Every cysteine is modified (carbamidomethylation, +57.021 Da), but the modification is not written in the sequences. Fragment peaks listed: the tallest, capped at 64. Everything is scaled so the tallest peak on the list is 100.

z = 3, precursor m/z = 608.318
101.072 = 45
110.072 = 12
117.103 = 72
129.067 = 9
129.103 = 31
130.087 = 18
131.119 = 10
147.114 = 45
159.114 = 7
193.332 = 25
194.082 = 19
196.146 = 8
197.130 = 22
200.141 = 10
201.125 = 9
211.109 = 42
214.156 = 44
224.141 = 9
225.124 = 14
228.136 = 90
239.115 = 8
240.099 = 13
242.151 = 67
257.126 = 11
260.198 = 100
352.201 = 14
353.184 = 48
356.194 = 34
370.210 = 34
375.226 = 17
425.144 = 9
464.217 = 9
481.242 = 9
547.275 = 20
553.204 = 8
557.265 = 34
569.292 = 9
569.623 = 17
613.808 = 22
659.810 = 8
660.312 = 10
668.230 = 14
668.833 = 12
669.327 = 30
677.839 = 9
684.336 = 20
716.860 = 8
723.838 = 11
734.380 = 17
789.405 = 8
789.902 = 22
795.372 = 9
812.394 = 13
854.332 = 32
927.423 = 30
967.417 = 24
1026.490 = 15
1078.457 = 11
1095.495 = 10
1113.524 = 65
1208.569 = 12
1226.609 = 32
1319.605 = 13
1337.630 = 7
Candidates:
1. VQQLQISVDQHGDN[+0.9840]LK (firm)
PTMs: deamidation on N14
Formula: C77H127N23O28
Matched intensity: 68%
Backbone bonds with an ion: 13 of 15
Protein: Keratin, type II cytoskeletal 4 (KRT4, P19013)
Protein positions: 334-349
Taxon: Homo sapiens
Observed mass: 1821.932 Da
Order taken from the database: V1-Q2, G12-D13
Labelled peaks:
101.072 = 45 <immonium Q>
110.072 = 12 <immonium H>
117.103 = 72 <?>
129.067 = 9 <?>
129.103 = 31 <y1-H2O>
130.087 = 18 <y1-NH3>
131.119 = 10 <?>
147.114 = 45 <y1>
159.114 = 7 <?>
193.332 = 25 <?>
194.082 = 19 <?>
196.146 = 8 <?>
197.130 = 22 <?>
200.141 = 10 <a2>
201.125 = 9 <int IS>
211.109 = 42 <b2-NH3>
214.156 = 44 <int QL-CO>
224.141 = 9 <?>
225.124 = 14 <?>
228.136 = 90 <b2>
239.115 = 8 <?>
240.099 = 13 <?>
242.151 = 67 <int QL>
257.126 = 11 <int QQ>
260.198 = 100 <y2>
352.201 = 14 <?>
353.184 = 48 <?>
356.194 = 34 <b3>
370.210 = 34 <int QQL>
375.226 = 17 <y3>
425.144 = 9 <int HGDN[+0.9840]>
464.217 = 9 <y8^2+>
481.242 = 9 <?>
547.275 = 20 <y5>
553.204 = 8 <?>
557.265 = 34 <y10^2+>
569.292 = 9 <?>
569.623 = 17 <?>
613.808 = 22 <y11^2+>
659.810 = 8 <?>
660.312 = 10 <?>
668.230 = 14 <?>
668.833 = 12 <y12-H2O^2+>
669.327 = 30 <y12-NH3^2+>
677.839 = 9 <y12^2+>
684.336 = 20 <y6>
716.860 = 8 <?>
723.838 = 11 <?>
734.380 = 17 <y13^2+>
789.405 = 8 <y14-H2O^2+>
789.902 = 22 <y14-NH3^2+>
795.372 = 9 <y7-NH3>
812.394 = 13 <y7>
854.332 = 32 <?>
927.423 = 30 <y8>
967.417 = 24 <?>
1026.490 = 15 <y9>
1078.457 = 11 <?>
1095.495 = 10 <?>
1113.524 = 65 <y10>
1208.569 = 12 <?>
1226.609 = 32 <y11>
1319.605 = 13 <?>
1337.630 = 7 <y12-NH3>

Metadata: Biological source: Homo sapiens. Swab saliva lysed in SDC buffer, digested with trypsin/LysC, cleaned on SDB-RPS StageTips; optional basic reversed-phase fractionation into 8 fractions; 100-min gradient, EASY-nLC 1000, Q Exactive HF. Experimental condition: material: saliva; clinical group: healthy; fraction: 5. Peptides were produced with trypsin as the protease. Fragment ions were generated by HCD.